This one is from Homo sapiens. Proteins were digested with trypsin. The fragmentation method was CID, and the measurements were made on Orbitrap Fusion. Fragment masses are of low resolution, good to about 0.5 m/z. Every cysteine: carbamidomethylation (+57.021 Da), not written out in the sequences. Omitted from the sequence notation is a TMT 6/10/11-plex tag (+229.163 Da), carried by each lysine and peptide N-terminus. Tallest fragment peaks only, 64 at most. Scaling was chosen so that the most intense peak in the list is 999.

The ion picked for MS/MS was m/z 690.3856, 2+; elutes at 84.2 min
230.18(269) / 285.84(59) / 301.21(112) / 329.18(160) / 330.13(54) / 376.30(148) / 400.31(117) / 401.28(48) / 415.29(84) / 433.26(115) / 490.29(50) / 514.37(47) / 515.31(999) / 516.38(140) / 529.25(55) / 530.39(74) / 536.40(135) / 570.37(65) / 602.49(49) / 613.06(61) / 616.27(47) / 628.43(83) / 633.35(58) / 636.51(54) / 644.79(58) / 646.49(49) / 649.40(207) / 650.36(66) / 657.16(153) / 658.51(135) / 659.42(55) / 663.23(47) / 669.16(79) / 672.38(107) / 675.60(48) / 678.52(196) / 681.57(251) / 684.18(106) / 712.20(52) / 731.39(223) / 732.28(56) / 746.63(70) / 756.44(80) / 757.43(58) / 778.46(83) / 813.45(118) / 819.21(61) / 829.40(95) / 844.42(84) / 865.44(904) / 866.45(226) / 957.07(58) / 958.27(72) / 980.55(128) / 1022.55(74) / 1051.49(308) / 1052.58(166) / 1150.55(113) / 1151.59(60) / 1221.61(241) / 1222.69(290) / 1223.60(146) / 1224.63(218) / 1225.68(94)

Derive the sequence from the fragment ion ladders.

The precursor ion at m/z 690.3856 carries charge 2+, so its neutral mass is 1378.757 Da.

Here is the y series, read from the C-terminus and starting from water plus a proton (19.018):
y1 376.30: +357.28 = K(+229.16)
y2 536.40: +160.10 = C(+57.02)
y3 649.40: +113.00 = L/I
y4 778.46: +129.06 = E
y5 865.44: +86.98 = S
y6 980.55: +115.11 = D
y7 1051.49: +70.94 = A
From the end of the y ladder to the whole peptide (MH+): 328.27 = V with the terminal +229.16

The b ions, taken from the N-terminus, build up from a proton (1.007):
b1 329.18: +328.17 = V with the terminal +229.16
b2 400.31: +71.13 = A
b3 515.31: +115.00 = D
b4 602.49: +87.18 = S
b5 731.39: +128.90 = E
b6 844.42: +113.03 = L/I
Remainder from the last b ion to MH+ minus water: 517.33 = possibly C(+57.02) + K(+229.16) (order not shown)

The matched peptide is VADSELCK, calculated mass 1378.753 Da. Telling L from I takes more than these masses.

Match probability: 99%
Matched peaks: y1 at 376.30; y2 at 536.40; y3 at 649.40; y4 at 778.46; y5 at 865.44; y5++ at 433.26; y6 at 980.55; y7 at 1051.49; b1 at 329.18; b2 at 400.31; b3 at 515.31; b4 at 602.49; b5 at 731.39; b6 at 844.42; a1 at 301.21; p-H2O++ at 681.57; b3 iso1 at 516.38; y3 iso1 at 650.36; b5 iso1 at 732.28; y5 iso1 at 866.45; y7 iso1 at 1052.58